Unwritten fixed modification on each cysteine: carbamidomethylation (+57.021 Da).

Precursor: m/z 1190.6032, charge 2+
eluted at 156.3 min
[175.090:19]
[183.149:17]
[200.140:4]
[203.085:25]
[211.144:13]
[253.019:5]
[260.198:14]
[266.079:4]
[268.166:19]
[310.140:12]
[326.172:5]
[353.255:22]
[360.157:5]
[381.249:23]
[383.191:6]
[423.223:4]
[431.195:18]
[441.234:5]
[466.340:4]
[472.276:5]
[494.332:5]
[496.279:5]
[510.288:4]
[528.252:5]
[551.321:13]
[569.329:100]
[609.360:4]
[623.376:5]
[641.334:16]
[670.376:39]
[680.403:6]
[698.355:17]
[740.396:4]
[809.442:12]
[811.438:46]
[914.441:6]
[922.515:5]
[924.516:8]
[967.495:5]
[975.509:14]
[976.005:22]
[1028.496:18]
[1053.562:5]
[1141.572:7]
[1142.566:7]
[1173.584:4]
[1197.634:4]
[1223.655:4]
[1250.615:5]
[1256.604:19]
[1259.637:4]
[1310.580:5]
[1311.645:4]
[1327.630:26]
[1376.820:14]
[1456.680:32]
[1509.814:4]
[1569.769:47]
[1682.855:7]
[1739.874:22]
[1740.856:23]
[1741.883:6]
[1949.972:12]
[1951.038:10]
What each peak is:
260.198 → y2 +LK
472.276 → y4 +PD
569.329 → y5 +P
670.376 → y6 +T
914.441 → y8 +ED
1028.496 → y9 +N
1141.572 → y10 +L
1256.604 → y11 +D
1327.630 → y12 +A
1456.680 → y13 +E
1569.769 → y14 +L
1682.855 → y15 +I
1739.874 → y16 +G
975.509 → y18++ +PL
203.085 → b2 +AM
431.195 → b4 +LD
528.252 → b5 +P
641.334 → b6 +L
698.355 → b7 +G
811.438 → b8 +I
924.516 → b9 +L
1053.562 → b10 +E
551.321 → y5-H2O
175.090 → a2
183.149 → internal PL-CO
211.144 → internal PL
268.166 → internal PLG
310.140 → internal PPD
326.172 → internal LDP
360.157 → internal MLD
381.249 → internal PLGI
383.191 → internal DPLG
423.223 → internal PPDL
494.332 → internal PLGIL
623.376 → internal PLGILE
976.005 → y18++ M+1
1142.566 → y10 M+1
Candidates, best first:
1. AMLDPLGILEADLNEDTPPDLK (near certain, 99%)
Elemental formula: C104H170N24O37S
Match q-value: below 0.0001
Protein: 2-oxoglutarate dehydrogenase complex component E1 (NEMVEDRAFT_v1g189628, A7SGK7)
Position in protein: 83-104
Observed mass: 2379.192 Da
Residues whose order the peaks leave open: A1-M2, L3-D4, E15-D16, P19-D20, L21-K22

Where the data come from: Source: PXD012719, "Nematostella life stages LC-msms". The sample material stems from Nematostella vectensis. enzyme=trypsin. For these measurements the instrument was Q Exactive and fragmentation was done by HCD.